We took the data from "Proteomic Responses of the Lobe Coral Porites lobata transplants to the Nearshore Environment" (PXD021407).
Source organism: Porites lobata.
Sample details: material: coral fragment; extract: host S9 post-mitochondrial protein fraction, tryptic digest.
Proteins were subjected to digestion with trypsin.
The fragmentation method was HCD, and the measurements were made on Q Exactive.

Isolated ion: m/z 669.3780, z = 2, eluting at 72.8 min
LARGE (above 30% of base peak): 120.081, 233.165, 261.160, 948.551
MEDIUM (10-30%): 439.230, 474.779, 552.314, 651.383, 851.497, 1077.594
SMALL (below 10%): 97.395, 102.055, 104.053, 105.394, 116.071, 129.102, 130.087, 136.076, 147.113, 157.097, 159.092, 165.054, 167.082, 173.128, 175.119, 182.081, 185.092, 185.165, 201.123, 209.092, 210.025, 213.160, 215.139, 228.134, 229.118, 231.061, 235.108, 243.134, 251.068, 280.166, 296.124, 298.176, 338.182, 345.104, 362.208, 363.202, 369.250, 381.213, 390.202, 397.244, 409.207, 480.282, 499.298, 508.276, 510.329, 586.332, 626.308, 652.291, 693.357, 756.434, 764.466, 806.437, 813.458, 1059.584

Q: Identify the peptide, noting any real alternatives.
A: FLEPSLVLTYR
Confidence: firm, 99%

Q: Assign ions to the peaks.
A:
  102.055 immonium E
  120.081 immonium F
  136.076 immonium Y
  157.097 int(PS-CO)
  167.082 int(PS-H2O)
  173.128 int(SL-CO)
  175.119 y1
  185.092 int(PS)
  185.165 int(LV-CO)
  201.123 int(SL)
  213.160 int(LV)
  215.139 int(LT)
  233.165 a2
  243.134 int(LE)
  261.160 b2
  280.166 int(PSL-H2O)
  298.176 int(PSL)
  338.182 y2
  362.208 a3
  390.202 b3
  397.244 int(PSLV)
  439.230 y3
  474.779 y8++
  510.329 int(PSLVL)
  552.314 y4
  651.383 y5
  764.466 y6
  851.497 y7
  948.551 y8
  1059.584 y9-H2O
  1077.594 y9

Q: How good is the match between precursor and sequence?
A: That is an error of +1.8 ppm, since the calculated m/z is 669.3768.